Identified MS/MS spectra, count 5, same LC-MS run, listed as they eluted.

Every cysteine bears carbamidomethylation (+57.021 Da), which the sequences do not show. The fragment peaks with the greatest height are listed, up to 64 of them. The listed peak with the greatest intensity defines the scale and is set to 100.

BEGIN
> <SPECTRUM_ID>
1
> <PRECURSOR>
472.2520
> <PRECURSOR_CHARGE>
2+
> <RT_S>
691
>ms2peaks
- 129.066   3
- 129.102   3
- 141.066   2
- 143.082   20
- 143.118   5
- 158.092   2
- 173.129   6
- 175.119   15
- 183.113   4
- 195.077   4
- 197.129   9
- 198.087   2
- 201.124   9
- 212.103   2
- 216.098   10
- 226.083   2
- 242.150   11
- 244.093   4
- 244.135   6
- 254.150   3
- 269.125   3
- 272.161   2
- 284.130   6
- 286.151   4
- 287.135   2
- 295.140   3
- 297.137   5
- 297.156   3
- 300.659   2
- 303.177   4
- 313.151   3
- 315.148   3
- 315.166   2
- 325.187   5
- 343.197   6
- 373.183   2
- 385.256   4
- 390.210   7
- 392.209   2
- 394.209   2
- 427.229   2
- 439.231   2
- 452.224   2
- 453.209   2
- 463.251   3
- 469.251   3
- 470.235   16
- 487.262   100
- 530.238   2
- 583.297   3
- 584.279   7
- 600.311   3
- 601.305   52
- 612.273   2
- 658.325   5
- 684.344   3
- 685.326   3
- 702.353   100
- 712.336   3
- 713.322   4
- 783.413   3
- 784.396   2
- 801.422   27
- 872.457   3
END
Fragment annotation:
m/z 175.119: y1
m/z 303.177: y2
m/z 390.210: y3
m/z 487.262: y4
m/z 244.135: y4++
m/z 601.305: y5
m/z 702.353: y6
m/z 801.422: y7
m/z 872.457: y8
m/z 143.082: b2
m/z 242.150: b3
m/z 343.197: b4
m/z 158.092: y1-NH3
m/z 286.151: y2-NH3
m/z 373.183: y3-NH3
m/z 469.251: y4-H2O
m/z 470.235: y4-NH3
m/z 583.297: y5-H2O
m/z 584.279: y5-NH3
m/z 684.344: y6-H2O
m/z 685.326: y6-NH3
m/z 783.413: y7-H2O
m/z 784.396: y7-NH3
m/z 392.209: y7-H2O++
m/z 325.187: b4-H2O
m/z 439.231: b5-H2O
m/z 463.251: prec-H2O++
m/z 173.129: int(VT-CO)
m/z 183.113: int(VT-H2O)
m/z 198.087: int(TN-H2O)
m/z 201.124: int(VT)
m/z 212.103: int(NP)
m/z 216.098: int(TN)
m/z 254.150: int(AVT-H2O)
m/z 272.161: int(AVT)
m/z 295.140: int(TNP-H2O)
m/z 297.156: int(VTN-H2O)
m/z 313.151: int(TNP)
m/z 315.166: int(VTN)
Peptide call: AAVTNPSQR 99%
Calculated mass: 942.4883 Da
Cleavages seen: 8 of 8

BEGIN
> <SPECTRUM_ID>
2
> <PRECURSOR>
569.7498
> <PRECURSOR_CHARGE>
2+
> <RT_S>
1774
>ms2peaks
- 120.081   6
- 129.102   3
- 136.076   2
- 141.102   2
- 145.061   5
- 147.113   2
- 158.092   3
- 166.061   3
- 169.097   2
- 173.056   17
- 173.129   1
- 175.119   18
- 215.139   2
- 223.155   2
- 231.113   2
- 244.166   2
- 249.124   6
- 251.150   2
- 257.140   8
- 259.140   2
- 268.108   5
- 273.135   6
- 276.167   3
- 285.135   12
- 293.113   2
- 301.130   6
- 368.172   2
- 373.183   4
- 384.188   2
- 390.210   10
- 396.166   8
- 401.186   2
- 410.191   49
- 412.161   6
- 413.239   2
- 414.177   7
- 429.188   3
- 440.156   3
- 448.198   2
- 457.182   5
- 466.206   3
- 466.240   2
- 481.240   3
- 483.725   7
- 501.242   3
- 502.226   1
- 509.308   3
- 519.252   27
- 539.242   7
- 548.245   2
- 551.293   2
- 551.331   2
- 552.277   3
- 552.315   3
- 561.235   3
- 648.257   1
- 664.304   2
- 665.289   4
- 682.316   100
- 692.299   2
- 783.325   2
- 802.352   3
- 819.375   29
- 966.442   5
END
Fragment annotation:
m/z 175.119: y1
m/z 276.167: y2
m/z 390.210: y3
m/z 519.252: y4
m/z 682.316: y5
m/z 819.375: y6
m/z 410.191: y6++
m/z 966.442: y7
m/z 483.725: y7++
m/z 173.056: b1
m/z 457.182: b3
m/z 158.092: y1-NH3
m/z 259.140: y2-NH3
m/z 373.183: y3-NH3
m/z 501.242: y4-H2O
m/z 502.226: y4-NH3
m/z 664.304: y5-H2O
m/z 665.289: y5-NH3
m/z 802.352: y6-NH3
m/z 401.186: y6-H2O++
m/z 145.061: a1
m/z 429.188: a3
m/z 561.235: prec-NH3++
m/z 257.140: int(FH-CO)
m/z 273.135: int(HY-CO)
m/z 285.135: int(FH)
m/z 293.113: int(YE)
m/z 301.130: int(HY)
m/z 448.198: int(FHY)
m/z 120.081: immonium F
m/z 136.076: immonium Y
Peptide call: [Carbamyl]-EFHYENTR 99%
Calculated mass: 1137.4839 Da
Cleavages seen: 7 of 7

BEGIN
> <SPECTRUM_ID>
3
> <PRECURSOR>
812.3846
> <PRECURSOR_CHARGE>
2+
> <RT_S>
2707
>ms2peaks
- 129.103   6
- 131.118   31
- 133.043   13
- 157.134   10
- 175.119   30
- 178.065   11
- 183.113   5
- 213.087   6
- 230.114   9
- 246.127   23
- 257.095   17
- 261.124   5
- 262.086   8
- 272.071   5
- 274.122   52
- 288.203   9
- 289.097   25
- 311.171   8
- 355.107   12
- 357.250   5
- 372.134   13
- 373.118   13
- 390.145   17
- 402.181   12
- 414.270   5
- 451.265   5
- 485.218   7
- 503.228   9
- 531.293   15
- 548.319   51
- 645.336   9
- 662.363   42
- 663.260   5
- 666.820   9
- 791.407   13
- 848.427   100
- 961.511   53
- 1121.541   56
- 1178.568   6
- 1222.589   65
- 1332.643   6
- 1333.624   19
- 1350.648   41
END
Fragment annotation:
m/z 175.119: y1
m/z 288.203: y2
m/z 451.265: y3
m/z 548.319: y4
m/z 662.363: y5
m/z 791.407: y6
m/z 848.427: y7
m/z 961.511: y8
m/z 1121.541: y9
m/z 1222.589: y10
m/z 1350.648: y11
m/z 274.122: b2
m/z 402.181: b3
m/z 503.228: b4
m/z 663.260: b5
m/z 531.293: y4-NH3
m/z 645.336: y5-NH3
m/z 1332.643: y11-H2O
m/z 1333.624: y11-NH3
m/z 666.820: y11-H2O++
m/z 485.218: b4-H2O
m/z 246.127: a2
m/z 230.114: int(QT)
m/z 261.124: int(PY)
m/z 262.086: int(TC)
m/z 289.097: int(CQ)
m/z 372.134: int(CQT-H2O)
m/z 390.145: int(CQT)
m/z 133.043: immonium C(cam)
Peptide call: LCQTCLGENPYIR 99%
Calculated mass: 1622.7545 Da
Cleavages seen: 11 of 12

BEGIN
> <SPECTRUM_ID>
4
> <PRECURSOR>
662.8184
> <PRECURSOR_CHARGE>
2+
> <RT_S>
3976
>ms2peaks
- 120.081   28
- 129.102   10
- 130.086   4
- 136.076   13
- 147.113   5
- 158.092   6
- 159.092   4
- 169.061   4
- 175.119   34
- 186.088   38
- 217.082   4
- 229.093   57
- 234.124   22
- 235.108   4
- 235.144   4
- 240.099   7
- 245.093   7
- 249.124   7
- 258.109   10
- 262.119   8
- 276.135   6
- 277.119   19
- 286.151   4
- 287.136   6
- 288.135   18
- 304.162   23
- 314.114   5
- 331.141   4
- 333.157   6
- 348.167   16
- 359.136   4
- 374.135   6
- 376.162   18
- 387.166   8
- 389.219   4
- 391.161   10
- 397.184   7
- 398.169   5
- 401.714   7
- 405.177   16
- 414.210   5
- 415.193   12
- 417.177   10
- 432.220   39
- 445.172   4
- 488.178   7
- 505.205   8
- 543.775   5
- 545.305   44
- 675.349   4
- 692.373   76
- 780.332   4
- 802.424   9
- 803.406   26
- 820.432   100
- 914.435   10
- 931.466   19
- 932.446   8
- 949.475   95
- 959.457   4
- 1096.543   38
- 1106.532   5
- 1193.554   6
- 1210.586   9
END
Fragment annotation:
m/z 175.119: y1
m/z 304.162: y2
m/z 432.220: y3
m/z 545.305: y4
m/z 692.373: y5
m/z 820.432: y6
m/z 949.475: y7
m/z 1096.543: y8
m/z 1210.586: y9
m/z 229.093: b2
m/z 376.162: b3
m/z 505.205: b4
m/z 780.332: b6
m/z 158.092: y1-NH3
m/z 286.151: y2-H2O
m/z 287.136: y2-NH3
m/z 414.210: y3-H2O
m/z 415.193: y3-NH3
m/z 675.349: y5-NH3
m/z 802.424: y6-H2O
m/z 803.406: y6-NH3
m/z 401.714: y6-H2O++
m/z 931.466: y7-H2O
m/z 932.446: y7-NH3
m/z 1193.554: y9-NH3
m/z 359.136: b3-NH3
m/z 488.178: b4-NH3
m/z 348.167: a3
m/z 234.124: int(NF-CO)
m/z 240.099: int(EQ-H2O)
m/z 249.124: int(FE-CO)
m/z 258.109: int(EQ)
m/z 262.119: int(NF)
m/z 276.135: int(QF)
m/z 277.119: int(FE)
m/z 387.166: int(FEQ-H2O)
m/z 389.219: int(QFL)
m/z 391.161: int(NFE)
m/z 405.177: int(FEQ)
m/z 120.081: immonium F
Peptide call: [Carbamyl]-ANFEQFLQER 99%
Calculated mass: 1323.6208 Da
Cleavages seen: 9 of 9

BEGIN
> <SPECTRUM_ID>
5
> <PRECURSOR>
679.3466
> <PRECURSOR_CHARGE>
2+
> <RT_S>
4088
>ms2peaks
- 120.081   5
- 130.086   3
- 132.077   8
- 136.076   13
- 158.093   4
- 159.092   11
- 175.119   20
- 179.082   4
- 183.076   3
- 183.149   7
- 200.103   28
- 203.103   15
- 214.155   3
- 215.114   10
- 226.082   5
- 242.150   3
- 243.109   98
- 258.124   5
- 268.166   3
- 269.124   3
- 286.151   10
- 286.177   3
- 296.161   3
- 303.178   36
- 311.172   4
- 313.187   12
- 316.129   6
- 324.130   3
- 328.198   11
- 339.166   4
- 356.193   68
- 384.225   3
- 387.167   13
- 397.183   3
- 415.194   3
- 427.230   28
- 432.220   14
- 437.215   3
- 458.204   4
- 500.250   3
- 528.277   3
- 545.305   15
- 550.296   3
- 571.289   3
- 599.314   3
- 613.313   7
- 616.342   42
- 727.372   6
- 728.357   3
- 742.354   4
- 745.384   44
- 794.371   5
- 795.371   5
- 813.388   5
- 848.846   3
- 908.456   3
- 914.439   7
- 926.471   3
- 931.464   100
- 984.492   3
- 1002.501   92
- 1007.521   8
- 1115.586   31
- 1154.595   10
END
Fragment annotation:
m/z 175.119: y1
m/z 303.178: y2
m/z 432.220: y3
m/z 545.305: y4
m/z 616.342: y5
m/z 745.384: y6
m/z 931.464: y7
m/z 1002.501: y8
m/z 1115.586: y9
m/z 243.109: b2
m/z 356.193: b3
m/z 427.230: b4
m/z 613.313: b5
m/z 742.354: b6
m/z 813.388: b7
m/z 926.471: b8
m/z 158.093: y1-NH3
m/z 286.151: y2-NH3
m/z 415.194: y3-NH3
m/z 528.277: y4-NH3
m/z 599.314: y5-NH3
m/z 727.372: y6-H2O
m/z 728.357: y6-NH3
m/z 914.439: y7-NH3
m/z 984.492: y8-H2O
m/z 226.082: b2-NH3
m/z 339.166: b3-NH3
m/z 908.456: b8-H2O
m/z 215.114: a2
m/z 328.198: a3
m/z 214.155: int(QL-CO)
m/z 242.150: int(QL)
m/z 258.124: int(AW)
m/z 313.187: int(QLA)
m/z 316.129: int(WE)
m/z 387.167: int(AWE)
m/z 458.204: int(AWEA)
m/z 500.250: int(LAWE)
m/z 159.092: immonium W
Peptide call: [Carbamyl]-AQLAWEALEQR 99%
Calculated mass: 1356.6786 Da
Cleavages seen: 9 of 10

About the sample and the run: The sample under study is from Homo sapiens. Ion dissociation was performed by HCD.